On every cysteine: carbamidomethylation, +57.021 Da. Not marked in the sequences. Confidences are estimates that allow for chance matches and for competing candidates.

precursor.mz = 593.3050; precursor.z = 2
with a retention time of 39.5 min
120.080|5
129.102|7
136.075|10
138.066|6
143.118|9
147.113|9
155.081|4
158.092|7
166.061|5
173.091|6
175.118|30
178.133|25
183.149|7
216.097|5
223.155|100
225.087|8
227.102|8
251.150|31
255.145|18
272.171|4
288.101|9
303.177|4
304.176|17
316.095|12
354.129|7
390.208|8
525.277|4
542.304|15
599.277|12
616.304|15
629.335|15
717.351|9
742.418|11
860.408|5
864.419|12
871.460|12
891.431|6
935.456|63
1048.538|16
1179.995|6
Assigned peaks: {"175.118": "y1", "303.177": "y2", "390.208": "y3", "616.304": "y5", "717.351": "y6", "864.419": "y7", "935.456": "y8", "1048.538": "y9", "251.150": "b2", "158.092": "y1-17", "599.277": "y5-17", "304.176": "b3-18", "223.155": "a2", "216.097": "SQ internal", "227.102": "PE internal", "120.080": "F immonium"}
Putative IDs:
  HIAFTPESQR	0.99
Modified residues: none; Theoretical neutral mass: 1184.5938 Da; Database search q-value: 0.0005; Protein: Serine/threonine-protein phosphatase 6 regulatory subunit 3 (PPP6R3, Q5H9R7); Position in protein: 627-636; Taxon: Homo sapiens; Observed mass: 1184.595 Da; Order not fixed by the main ion series: P6-E7

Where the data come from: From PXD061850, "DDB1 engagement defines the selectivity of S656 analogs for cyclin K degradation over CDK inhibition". Source organism: Homo sapiens. Conditions of this sample: strain: OCI-AML5; material: cells. The protease used was trypsin. The instrument in this experiment was Q Exactive HF; ions were fragmented by HCD.